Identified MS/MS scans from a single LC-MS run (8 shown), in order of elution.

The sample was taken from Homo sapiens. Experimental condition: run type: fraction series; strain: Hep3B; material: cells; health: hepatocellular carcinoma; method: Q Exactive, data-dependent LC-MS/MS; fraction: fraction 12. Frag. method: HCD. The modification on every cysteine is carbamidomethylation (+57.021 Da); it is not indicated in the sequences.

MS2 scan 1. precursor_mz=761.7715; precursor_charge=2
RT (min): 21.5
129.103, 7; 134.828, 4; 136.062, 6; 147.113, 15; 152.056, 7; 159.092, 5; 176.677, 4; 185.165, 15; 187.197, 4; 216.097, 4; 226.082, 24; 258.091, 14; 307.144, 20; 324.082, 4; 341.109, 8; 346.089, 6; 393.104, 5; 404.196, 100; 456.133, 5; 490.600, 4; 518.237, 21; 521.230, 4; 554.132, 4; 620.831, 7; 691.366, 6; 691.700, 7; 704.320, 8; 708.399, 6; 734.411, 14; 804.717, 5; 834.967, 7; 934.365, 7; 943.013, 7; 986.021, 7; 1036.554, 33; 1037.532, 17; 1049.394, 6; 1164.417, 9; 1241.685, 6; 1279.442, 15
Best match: ENDDDDDWNPCK - 99%
Monoisotopic mass: 1521.5314 Da
Share of listed intensity explained: 60%
Residues whose order the peaks leave open: E1-N2
What each peak is:
129.103  y1-H2O
147.113  y1
159.092  imm W
216.097  a2
226.082  b2-H2O
258.091  int(PC)
307.144  y2
341.109  b3-H2O
346.089  int(DDD)
404.196  y3
456.133  b4-H2O
518.237  y4
704.320  y5
934.365  y7
1049.394  y8
1164.417  y9
1279.442  y10

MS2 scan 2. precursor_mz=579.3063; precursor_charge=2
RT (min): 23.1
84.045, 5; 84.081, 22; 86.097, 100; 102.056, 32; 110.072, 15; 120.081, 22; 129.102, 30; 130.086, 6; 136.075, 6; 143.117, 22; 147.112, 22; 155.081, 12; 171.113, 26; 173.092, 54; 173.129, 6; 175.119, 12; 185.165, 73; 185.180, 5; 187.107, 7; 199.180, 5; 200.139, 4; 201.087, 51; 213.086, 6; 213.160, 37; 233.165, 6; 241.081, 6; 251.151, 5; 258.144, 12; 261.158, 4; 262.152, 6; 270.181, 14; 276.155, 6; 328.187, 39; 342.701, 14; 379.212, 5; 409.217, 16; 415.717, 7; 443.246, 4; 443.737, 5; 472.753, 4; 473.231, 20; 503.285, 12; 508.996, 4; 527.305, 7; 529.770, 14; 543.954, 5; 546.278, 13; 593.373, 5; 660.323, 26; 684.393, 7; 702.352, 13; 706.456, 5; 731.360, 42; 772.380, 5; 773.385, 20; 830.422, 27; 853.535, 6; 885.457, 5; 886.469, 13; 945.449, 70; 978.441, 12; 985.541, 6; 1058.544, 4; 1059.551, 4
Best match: VLDVANHFSR - 99%
Monoisotopic mass: 1156.5989 Da
Share of listed intensity explained: 55%
Residues whose order the peaks leave open: none
What each peak is:
86.097  imm L/I
110.072  imm H
120.081  imm F
143.117  int(VA-CO)
171.113  int(VA)
175.119  y1
185.165  a2
213.160  b2
262.152  y2
328.187  b3
409.217  y3
415.717  y7 2+
473.231  y8 2+
529.770  y9 2+
546.278  y4
660.323  y5
731.360  y6
830.422  y7
945.449  y8
1058.544  y9
1059.551  y9 isotope

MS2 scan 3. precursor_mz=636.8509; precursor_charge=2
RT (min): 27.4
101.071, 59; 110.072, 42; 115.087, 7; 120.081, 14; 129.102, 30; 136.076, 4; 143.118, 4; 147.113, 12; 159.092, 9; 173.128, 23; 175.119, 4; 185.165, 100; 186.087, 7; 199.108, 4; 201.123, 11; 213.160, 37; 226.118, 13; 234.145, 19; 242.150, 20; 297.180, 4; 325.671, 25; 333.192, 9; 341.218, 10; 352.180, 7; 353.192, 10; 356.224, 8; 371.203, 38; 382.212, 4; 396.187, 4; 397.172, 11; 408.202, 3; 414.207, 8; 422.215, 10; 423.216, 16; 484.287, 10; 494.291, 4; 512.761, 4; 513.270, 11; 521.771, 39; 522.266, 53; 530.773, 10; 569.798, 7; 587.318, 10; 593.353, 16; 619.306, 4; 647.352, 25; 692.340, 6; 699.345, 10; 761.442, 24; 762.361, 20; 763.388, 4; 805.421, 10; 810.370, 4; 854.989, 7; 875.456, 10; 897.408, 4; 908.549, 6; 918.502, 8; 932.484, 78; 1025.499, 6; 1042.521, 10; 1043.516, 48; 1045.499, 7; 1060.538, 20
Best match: VLQGLDYLHSK - 99%
Monoisotopic mass: 1271.6874 Da
Share of listed intensity explained: 66%
Residues whose order the peaks leave open: L5-D6
What each peak is:
101.071  imm Q
110.072  imm H
129.102  y1-H2O
136.076  imm Y
147.113  y1
185.165  a2
186.087  int(QG)
213.160  b2
234.145  y2
242.150  int(LQ)
341.218  b3
353.192  y3-H2O
371.203  y3
484.287  y4
521.771  y9-H2O 2+
522.266  y9-NH3 2+
530.773  y9 2+
587.318  y10 2+
647.352  y5
875.456  y7
932.484  y8
1042.521  y9-H2O
1043.516  y9-NH3
1060.538  y9

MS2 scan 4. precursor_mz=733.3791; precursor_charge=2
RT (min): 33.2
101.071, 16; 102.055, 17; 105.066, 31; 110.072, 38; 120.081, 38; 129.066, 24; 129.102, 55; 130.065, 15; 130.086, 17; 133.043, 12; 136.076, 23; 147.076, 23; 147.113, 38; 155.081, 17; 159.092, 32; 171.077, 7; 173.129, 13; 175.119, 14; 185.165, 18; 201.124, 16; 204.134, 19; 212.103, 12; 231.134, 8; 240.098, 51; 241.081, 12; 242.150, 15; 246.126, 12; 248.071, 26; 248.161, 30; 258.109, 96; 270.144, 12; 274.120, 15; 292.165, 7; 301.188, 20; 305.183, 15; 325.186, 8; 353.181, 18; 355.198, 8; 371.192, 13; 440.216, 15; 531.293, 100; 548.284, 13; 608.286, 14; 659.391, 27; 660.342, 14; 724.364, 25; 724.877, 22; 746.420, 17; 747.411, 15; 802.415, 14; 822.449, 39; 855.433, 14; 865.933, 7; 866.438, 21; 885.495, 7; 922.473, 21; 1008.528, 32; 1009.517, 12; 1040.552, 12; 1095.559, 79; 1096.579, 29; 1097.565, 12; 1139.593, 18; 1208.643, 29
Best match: EQISWYKPWTK - 99%
Monoisotopic mass: 1464.7402 Da
Share of listed intensity explained: 59%
Residues whose order the peaks leave open: E1-Q2, P8-W9
What each peak is:
101.071  imm Q
102.055  a1
129.102  y1-H2O
130.086  y1-NH3
136.076  imm Y
147.113  y1
159.092  imm W
173.129  int(IS-CO)
201.124  int(IS)
231.134  y2-NH3
240.098  b2-H2O
241.081  b2-NH3
242.150  int(QI)
248.161  y2
258.109  b2
274.120  int(SW)
292.165  int(YK)
353.181  b3-H2O
371.192  b3
440.216  b4-H2O
531.293  y4
548.284  y8 2+
659.391  y5
660.342  y10-NH3 2+
724.364  precursor-H2O 2+
822.449  y6
1008.528  y7
1095.559  y8
1208.643  y9

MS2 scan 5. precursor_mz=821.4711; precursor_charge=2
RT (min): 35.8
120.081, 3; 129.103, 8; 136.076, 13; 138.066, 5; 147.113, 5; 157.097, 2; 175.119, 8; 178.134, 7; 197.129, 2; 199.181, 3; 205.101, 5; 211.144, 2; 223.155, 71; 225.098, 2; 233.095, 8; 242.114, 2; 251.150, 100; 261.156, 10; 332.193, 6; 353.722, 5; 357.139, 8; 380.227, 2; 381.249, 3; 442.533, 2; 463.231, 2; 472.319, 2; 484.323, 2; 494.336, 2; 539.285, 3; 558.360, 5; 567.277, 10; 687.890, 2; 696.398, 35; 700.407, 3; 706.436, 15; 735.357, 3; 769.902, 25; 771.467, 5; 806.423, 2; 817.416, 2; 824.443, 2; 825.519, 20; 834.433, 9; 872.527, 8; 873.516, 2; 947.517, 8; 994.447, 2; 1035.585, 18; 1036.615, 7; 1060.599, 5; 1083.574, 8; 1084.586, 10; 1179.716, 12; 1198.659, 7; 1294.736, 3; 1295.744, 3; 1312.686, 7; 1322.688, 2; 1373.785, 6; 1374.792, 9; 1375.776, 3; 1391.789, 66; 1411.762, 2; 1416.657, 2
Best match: HLPN[Deamidated]GSPIPAVLLANK - 99%
Monoisotopic mass: 1640.9250 Da
Share of listed intensity explained: 65%
Residues whose order the peaks leave open: H1-L2, G5-I8, P9-V11
What each peak is:
129.103  y1-H2O
147.113  y1
211.144  int(LP)
223.155  a2
242.114  int(GSP)
251.150  b2
261.156  y2
332.193  y3
357.139  int(PN[Deamidated]GS)
381.249  int(IPAV)
463.231  b4
494.336  int(PAVLL)
558.360  y5
567.277  int(PN[Deamidated]GSPI)
687.890  y14-NH3 2+
696.398  y14 2+
817.416  b8
825.519  y8
1084.586  b11
1179.716  y12
1294.736  y13
1295.744  y13 isotope
1373.785  y14-H2O
1374.792  y14-H2O isotope
1391.789  y14

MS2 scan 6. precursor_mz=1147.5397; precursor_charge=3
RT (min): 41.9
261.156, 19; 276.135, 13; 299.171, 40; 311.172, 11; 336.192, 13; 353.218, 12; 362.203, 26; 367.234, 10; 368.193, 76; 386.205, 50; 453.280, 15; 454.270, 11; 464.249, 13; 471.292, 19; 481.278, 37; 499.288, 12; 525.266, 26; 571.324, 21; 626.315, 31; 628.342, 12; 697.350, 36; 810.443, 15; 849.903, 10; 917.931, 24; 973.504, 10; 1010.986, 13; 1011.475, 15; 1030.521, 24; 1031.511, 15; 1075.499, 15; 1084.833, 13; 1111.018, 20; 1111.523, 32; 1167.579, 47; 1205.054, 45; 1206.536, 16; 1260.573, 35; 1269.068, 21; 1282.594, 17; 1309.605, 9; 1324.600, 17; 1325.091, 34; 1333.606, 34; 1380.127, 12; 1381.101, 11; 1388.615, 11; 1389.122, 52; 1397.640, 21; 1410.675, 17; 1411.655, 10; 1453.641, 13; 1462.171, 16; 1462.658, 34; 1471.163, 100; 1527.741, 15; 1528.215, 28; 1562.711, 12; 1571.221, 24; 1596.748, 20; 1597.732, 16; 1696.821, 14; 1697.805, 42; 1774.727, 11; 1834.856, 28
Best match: GLQSIFQEQGMAESVHTWQDHGYLATYTNK picked at isotope +1 - 90%
Monoisotopic mass: 3438.5939 Da
Share of listed intensity explained: 80%
Residues whose order the peaks leave open: G1-Q3, G10-M11, S14-V15, N29-K30
What each peak is:
261.156  y2
276.135  int(FQ)
299.171  b3
362.203  y3
368.193  b4-H2O
386.205  b4
471.292  a5
481.278  b5-H2O
499.288  b5
525.266  y4
626.315  y5
628.342  b6-H2O
697.350  y6
810.443  y7
917.931  y15 2+
973.504  y8
1010.986  y17 2+
1030.521  y9
1031.511  b9
1075.499  y18 2+
1111.018  y19 2+
1111.523  y19 2+ isotope
1167.579  y10
1205.054  y21 2+
1260.573  y22-NH3 2+
1269.068  y22 2+
1282.594  y11
1324.600  y23-H2O 2+
1325.091  y23-NH3 2+
1333.606  y23 2+
1388.615  y24-H2O 2+
1389.122  y24-NH3 2+
1397.640  y24 2+
1410.675  y12
1462.171  y25-H2O 2+
1462.658  y25-NH3 2+
1471.163  y25 2+
1562.711  y27-NH3 2+
1571.221  y27 2+
1596.748  y13
1697.805  y14
1834.856  y15

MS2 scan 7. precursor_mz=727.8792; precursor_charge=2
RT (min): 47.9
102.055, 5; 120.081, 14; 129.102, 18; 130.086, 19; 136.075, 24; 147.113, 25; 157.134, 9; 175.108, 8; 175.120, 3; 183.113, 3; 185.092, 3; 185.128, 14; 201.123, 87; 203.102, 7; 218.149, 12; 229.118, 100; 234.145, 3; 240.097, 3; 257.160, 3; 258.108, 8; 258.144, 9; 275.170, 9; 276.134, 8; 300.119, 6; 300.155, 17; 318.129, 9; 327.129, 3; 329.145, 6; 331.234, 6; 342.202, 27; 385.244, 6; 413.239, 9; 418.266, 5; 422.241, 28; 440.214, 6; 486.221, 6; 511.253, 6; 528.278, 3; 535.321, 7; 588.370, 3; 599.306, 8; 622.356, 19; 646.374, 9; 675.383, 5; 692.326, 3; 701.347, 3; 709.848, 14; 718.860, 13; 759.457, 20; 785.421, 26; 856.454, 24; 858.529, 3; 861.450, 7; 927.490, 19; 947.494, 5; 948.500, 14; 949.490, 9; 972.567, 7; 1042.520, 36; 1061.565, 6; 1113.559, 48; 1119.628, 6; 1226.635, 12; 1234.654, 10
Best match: DIIADAAYSIFQK - 99%
Monoisotopic mass: 1453.7453 Da
Share of listed intensity explained: 74%
Residues whose order the peaks leave open: D1-I2
What each peak is:
120.081  imm F
129.102  y1-H2O
130.086  y1-NH3
136.075  imm Y
147.113  y1
157.134  int(IA-CO)
185.128  int(IA)
201.123  a2
229.118  b2
257.160  y2-H2O
258.108  int(ADA)
258.144  y2-NH3
275.170  y2
276.134  int(FQ)
300.155  int(IAD)
329.145  int(ADAA)
342.202  b3
385.244  a4
413.239  b4
422.241  y3
511.253  int(YSIF)
535.321  y4
599.306  b6
622.356  y5
785.421  y6
856.454  y7
927.490  y8
1042.520  y9
1113.559  y10
1226.635  y11

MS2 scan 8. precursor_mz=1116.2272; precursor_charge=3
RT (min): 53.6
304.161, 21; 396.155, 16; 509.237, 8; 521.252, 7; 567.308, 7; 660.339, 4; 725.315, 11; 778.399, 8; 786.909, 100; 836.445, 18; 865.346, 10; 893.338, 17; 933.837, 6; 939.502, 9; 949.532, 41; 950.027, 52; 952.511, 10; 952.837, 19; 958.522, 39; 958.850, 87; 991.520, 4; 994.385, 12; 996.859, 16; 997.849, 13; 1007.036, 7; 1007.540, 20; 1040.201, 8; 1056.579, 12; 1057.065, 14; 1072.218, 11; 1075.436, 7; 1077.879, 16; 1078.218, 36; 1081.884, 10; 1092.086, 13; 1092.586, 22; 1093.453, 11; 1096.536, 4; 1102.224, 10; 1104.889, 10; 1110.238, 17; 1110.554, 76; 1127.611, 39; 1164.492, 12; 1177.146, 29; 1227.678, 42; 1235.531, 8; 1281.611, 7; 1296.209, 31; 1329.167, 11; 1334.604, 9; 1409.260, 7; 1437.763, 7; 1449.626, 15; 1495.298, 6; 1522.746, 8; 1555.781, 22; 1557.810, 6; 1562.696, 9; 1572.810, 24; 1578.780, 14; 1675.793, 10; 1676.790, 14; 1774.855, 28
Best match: DNEDGPQHTVAAVDLLVPGVGELFGGGLREER - 90%
Monoisotopic mass: 3345.6589 Da
Share of listed intensity explained: 68%
Residues whose order the peaks leave open: N2-E3, D4-Q7, P18-V20, G21-E22, L23-E30, E31-R32
What each peak is:
304.161  y2
567.308  y10 2+
660.339  y12 2+
725.315  b14 2+
778.399  y15-NH3 2+
786.909  y15 2+
836.445  y16 2+
865.346  a8
893.338  b8
949.532  y18 2+
950.027  y18 2+ isotope
994.385  b9
996.859  y29 3+
1007.036  y19 2+
1056.579  y20 2+
1075.436  b10-H2O
1077.879  y31 3+
1078.218  y31 3+ isotope
1092.086  y21 2+
1092.586  y21 2+ isotope
1093.453  b10
1110.554  precursor-NH3 3+
1127.611  y22 2+
1164.492  b11
1177.146  y23 2+
1227.678  y24 2+
1235.531  b12
1296.209  y25 2+
1334.604  b13
1449.626  b14
1555.781  y15-NH3
1562.696  b15
1572.810  y15
1675.793  b16
1676.790  b16 isotope
1774.855  b17